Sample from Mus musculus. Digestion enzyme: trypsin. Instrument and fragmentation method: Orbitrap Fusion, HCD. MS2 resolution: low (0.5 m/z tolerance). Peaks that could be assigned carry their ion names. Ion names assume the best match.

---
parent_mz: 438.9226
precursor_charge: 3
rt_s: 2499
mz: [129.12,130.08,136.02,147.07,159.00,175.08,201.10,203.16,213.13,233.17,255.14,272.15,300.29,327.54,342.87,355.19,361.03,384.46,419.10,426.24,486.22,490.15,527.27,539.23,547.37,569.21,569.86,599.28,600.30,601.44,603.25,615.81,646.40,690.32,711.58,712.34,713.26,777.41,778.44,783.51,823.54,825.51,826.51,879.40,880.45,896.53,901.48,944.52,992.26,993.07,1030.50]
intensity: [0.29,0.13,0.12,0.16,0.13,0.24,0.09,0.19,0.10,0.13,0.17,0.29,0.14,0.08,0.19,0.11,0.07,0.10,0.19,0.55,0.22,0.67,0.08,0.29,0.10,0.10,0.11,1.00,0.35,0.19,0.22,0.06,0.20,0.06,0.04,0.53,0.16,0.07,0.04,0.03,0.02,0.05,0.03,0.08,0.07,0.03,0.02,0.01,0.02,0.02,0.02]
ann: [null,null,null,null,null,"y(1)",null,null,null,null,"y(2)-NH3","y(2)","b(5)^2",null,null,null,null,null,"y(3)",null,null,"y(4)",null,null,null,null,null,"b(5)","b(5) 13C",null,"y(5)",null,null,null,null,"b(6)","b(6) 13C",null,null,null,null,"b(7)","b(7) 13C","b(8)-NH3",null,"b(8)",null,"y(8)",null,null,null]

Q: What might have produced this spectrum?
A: LTRLDILAM[+15.9949]PR, secure, 99%

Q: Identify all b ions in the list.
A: b5, b6, b7 and b8.

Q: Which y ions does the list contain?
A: y1, y2, y3, y4, y5 and y8.

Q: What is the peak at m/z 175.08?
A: m/z: 175.08 | Ion: y(1) | Description: the last residue (R), charge 1+